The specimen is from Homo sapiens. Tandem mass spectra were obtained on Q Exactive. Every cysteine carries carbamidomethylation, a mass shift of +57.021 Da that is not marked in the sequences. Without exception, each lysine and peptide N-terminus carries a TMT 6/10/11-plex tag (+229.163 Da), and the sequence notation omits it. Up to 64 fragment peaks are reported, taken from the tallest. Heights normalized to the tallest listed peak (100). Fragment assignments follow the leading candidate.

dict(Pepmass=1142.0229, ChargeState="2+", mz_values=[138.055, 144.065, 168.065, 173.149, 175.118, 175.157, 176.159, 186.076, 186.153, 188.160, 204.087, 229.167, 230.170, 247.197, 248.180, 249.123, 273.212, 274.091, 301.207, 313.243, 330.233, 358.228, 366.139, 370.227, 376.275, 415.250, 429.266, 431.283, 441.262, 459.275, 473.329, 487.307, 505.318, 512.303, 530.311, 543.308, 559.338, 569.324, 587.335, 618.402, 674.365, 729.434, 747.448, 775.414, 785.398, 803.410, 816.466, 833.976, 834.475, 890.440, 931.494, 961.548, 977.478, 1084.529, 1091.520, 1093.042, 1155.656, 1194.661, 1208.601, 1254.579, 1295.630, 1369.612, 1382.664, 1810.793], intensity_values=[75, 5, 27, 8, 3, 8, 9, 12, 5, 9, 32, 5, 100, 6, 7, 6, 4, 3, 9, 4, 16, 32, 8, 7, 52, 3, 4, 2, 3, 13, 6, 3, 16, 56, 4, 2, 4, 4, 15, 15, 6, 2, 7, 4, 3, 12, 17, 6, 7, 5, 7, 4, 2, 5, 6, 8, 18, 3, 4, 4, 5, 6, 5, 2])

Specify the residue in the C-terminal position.
K (lysine).

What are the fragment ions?
m/z 230.170: intact tag
m/z 376.275: y1
m/z 358.228: b1
m/z 816.466: y5-H3PO4
m/z 330.233: a1
m/z 505.318: y2
m/z 587.335: b3
m/z 618.402: y3
m/z 459.275: b2
m/z 803.410: b5
m/z 1093.042: p-H3PO4²⁺
m/z 931.494: y6-H3PO4
m/z 747.448: y4
m/z 674.365: b4
m/z 1369.612: b10
m/z 1091.520: b8
m/z 1295.630: y9-H3PO4
m/z 1382.664: y10-H3PO4
m/z 890.440: b6
m/z 775.414: a5
m/z 1208.601: y8-H3PO4
m/z 569.324: b3-H2O
m/z 559.338: a3
m/z 1254.579: b9
m/z 785.398: b5-H2O
m/z 487.307: y2-H2O
m/z 441.262: b2-H2O
m/z 729.434: y4-H2O
m/z 977.478: b7
m/z 431.283: a2

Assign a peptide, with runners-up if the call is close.
1) QTQSESSNYDS[Phospho]ELEK (secure, 99%)

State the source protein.
Transcriptional regulator ATRX (ATRX, P46100), residues 809 to 823.

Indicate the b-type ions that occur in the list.
b1, b2, b3, b4, b5, b6, b7, b8, b9 and b10.

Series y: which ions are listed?
y1, y2, y3 and y4.